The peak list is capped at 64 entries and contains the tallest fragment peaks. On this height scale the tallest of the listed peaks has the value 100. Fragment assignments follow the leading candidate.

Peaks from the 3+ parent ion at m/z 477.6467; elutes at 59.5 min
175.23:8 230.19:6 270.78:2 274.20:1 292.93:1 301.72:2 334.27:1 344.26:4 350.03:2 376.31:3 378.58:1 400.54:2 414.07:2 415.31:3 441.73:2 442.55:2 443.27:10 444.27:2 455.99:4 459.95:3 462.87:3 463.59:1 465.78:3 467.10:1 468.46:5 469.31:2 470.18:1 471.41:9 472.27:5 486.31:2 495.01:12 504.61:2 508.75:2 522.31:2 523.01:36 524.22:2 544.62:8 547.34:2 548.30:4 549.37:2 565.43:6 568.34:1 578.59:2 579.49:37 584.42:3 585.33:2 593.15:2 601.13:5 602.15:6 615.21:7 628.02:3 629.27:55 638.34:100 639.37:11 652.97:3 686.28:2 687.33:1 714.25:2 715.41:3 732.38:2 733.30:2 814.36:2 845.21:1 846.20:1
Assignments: 175.23 y1, 495.01 y6^2+, 544.62 y7^2+, 443.27 b2, 523.01 b5^2+, 579.49 b6^2+, 629.27 b7^2+, 415.31 a2, 444.27 b2 iso1
Peptide call: [+229.1629]-NVPFK[+229.1629]IVR
Probability: 98%
PTMs: a TMT 6/10/11-plex tag on the N-terminus and a TMT 6/10/11-plex tag on K5; Elemental formula: C62[13C]8H117N15[15N]2O14; Calculated mass: 1429.9175 Da; Intensity explained: 40%; Bond coverage: 5 of 7; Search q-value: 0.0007

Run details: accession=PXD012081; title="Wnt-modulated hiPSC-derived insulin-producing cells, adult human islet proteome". The sample under study is from Homo sapiens. Sample conditions: run type: fraction series; material: hiPSC-derived pancreatic endocrine cells and adult pancreatic islets (mixed in TMT pool); extract: basic pH reversed-phase peptide fraction. Protease: trypsin. Instrument: Orbitrap Fusion, CID. Fragment tolerance: 0.5 m/z.